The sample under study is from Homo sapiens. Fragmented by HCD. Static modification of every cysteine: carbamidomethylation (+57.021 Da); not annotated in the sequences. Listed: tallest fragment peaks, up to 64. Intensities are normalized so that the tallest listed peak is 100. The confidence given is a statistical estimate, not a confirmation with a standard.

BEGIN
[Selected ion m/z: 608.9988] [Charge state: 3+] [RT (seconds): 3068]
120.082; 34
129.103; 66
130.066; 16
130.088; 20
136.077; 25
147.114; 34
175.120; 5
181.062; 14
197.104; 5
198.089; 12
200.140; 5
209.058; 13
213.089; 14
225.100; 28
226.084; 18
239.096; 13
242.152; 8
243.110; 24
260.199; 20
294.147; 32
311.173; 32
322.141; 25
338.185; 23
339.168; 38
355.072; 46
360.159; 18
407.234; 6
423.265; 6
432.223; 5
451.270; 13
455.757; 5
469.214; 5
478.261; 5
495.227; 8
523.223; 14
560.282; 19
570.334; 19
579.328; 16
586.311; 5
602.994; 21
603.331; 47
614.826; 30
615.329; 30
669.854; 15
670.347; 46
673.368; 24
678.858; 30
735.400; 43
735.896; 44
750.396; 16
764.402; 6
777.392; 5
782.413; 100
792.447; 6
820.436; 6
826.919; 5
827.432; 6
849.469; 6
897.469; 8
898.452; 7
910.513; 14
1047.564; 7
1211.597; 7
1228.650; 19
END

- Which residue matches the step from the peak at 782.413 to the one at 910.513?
  The distance between the peaks is 128.100, which fits the residue mass of lysine (K), 128.095.

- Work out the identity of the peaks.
  147.114 -> y1; 260.199 -> y2; 423.265 -> y3; 570.334 -> y4; 782.413 -> y6; 910.513 -> y7; 455.757 -> y7^2+; 586.311 -> y9^2+; 1228.650 -> y10; 614.826 -> y10^2+; 678.858 -> y11^2+; 735.400 -> y12^2+; 243.110 -> b2; 129.103 -> y1-H2O; 130.088 -> y1-NH3; 764.402 -> y6-H2O; 669.854 -> y11-H2O^2+; 670.347 -> y11-NH3^2+; 225.100 -> b2-H2O; 226.084 -> b2-NH3; 338.185 -> b3-H2O; 339.168 -> b3-NH3; 451.270 -> b4-H2O; 579.328 -> b5-H2O; 750.396 -> b7-H2O; 897.469 -> b8-H2O; 898.452 -> b8-NH3; 602.994 -> precursor-H2O^3+; 603.331 -> precursor-NH3^3+; 213.089 -> int(PD); 242.152 -> int(LQ); 360.159 -> int(PDF); 523.223 -> int(PDFY); 120.082 -> imm. F; 136.077 -> imm. Y; 615.329 -> y10^2+ iso1; 735.896 -> y12^2+ iso1

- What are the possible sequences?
  QNILQGNFKPDFYLK
Est. probability: 99%

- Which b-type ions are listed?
  b2.

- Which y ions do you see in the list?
  y1, y2, y3, y4, y6, y7, y9, y10, y11 and y12.